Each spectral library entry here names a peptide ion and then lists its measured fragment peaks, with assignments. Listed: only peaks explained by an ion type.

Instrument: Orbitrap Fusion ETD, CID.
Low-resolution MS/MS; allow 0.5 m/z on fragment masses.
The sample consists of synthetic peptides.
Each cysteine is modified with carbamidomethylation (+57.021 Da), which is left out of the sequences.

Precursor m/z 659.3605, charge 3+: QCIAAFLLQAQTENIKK
[272.0,10] = b2-NH3
[385.2,19] = b3-NH3
[456.2,20] = b4-NH3
[523.6,13] = b9²⁺
[526.3,7] = b5-H2O
[527.2,16] = b5-NH3
[550.0,9] = b10-H2O²⁺
[559.0,7] = b10²⁺
[587.0,11] = y10²⁺
[623.3,8] = b11²⁺
[631.1,55] = y5
[631.9,16] = y5+i
[653.4,100] = parent-H2O³⁺
[717.0,70] = y12²⁺
[752.6,73] = y13²⁺
[788.0,93] = y14²⁺
[842.5,11] = y7-H2O or b15-H2O²⁺
[844.6,56] = y15²⁺
[860.4,9] = y7
[899.4,7] = b8-H2O
[931.4,10] = y8
Confidence: secure

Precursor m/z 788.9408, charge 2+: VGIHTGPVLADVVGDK
[319.1,7] = y3
[407.2,8] = b4
[490.3,5] = b5-H2O
[508.4,19] = b5
[517.4,9] = y5
[547.4,7] = b6-H2O
[565.3,10] = b6
[632.3,9] = y6
[645.4,34] = y13-H2O²⁺
[654.3,34] = y13²⁺
[658.3,6] = b14²⁺
[701.9,7] = y14-H2O²⁺
[703.3,9] = y7
[711.0,5] = y14²⁺
[744.3,6] = b8-NH3
[779.7,100] = parent-H2O²⁺
[816.4,10] = y8
[1012.5,30] = y10
[1013.6,8] = y10+i
[1051.5,7] = y11-H2O
[1060.5,15] = b11
[1069.5,55] = y11
[1070.5,11] = y11+i
[1152.5,6] = y12-H2O
[1159.5,10] = b12
[1170.6,40] = y12
[1171.6,14] = y12+i
[1258.6,11] = b13
[1430.7,6] = b15
Confidence: secure

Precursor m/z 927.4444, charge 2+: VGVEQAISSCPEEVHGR
[369.2,15] = y3
[468.3,11] = y4
[485.2,4] = a5
[584.3,8] = b6
[597.3,9] = y5
[697.3,13] = b7
[766.4,4] = b8-H2O
[784.4,5] = b8
[823.4,56] = y7
[824.4,23] = y7+i
[878.1,6] = y16²⁺
[918.6,18] = parent-H2O²⁺
[983.4,28] = y8
[984.4,17] = y8+i
[1013.4,4] = b10-H2O
[1031.4,8] = b10
[1032.4,4] = b10+i
[1070.4,34] = y9
[1071.4,21] = y9+i
[1139.4,5] = y10-H2O
[1157.4,100] = y10
[1158.4,59] = y10+i
[1270.5,33] = y11
[1271.5,22] = y11+i
[1341.5,18] = y12
[1342.6,14] = y12+i
[1386.5,5] = b13
[1469.6,4] = y13
[1485.6,7] = b14
[1486.6,6] = b14+i
[1622.7,11] = b15
[1623.7,9] = b15+i
Confidence: secure

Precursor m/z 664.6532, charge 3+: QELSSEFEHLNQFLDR
[403.1,2] = y3
[441.2,5] = b4-NH3
[442.2,1] = b4-NH3+i
[521.9,10] = y8²⁺
[550.3,5] = y4
[551.3,1] = y4+i
[586.5,3] = y9²⁺
[658.9,100] = parent-H2O³⁺
[724.6,9] = y11²⁺
[768.1,23] = y12²⁺
[792.3,6] = y6
[811.6,26] = y13²⁺
[868.1,20] = y14²⁺
[905.5,2] = y7
[906.4,1] = y7+i
Confidence: secure

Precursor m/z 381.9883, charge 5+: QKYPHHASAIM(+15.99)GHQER
[387.3,100] = y6²⁺ or b6-H2O²⁺
[443.8,42] = y7²⁺
Confidence: secure